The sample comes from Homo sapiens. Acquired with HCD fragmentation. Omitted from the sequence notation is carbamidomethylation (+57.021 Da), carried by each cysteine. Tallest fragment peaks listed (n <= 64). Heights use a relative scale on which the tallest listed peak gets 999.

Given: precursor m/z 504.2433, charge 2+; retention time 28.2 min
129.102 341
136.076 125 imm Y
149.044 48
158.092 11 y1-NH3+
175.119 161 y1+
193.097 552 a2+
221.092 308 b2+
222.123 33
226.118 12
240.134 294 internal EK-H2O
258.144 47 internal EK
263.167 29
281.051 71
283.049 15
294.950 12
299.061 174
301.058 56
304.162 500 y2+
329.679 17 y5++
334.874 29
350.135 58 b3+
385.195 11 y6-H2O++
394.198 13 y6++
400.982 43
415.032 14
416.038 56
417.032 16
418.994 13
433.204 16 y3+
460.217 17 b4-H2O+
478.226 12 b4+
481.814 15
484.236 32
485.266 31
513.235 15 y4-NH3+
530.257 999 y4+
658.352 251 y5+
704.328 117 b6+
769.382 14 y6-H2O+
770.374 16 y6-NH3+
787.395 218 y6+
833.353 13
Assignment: GYEKPEER, probability 0.99
PTMs: none
Molecular formula: C43H66N12O16
Error: +0.1 ppm
Bond coverage: 6 of 7
Taxon: Homo sapiens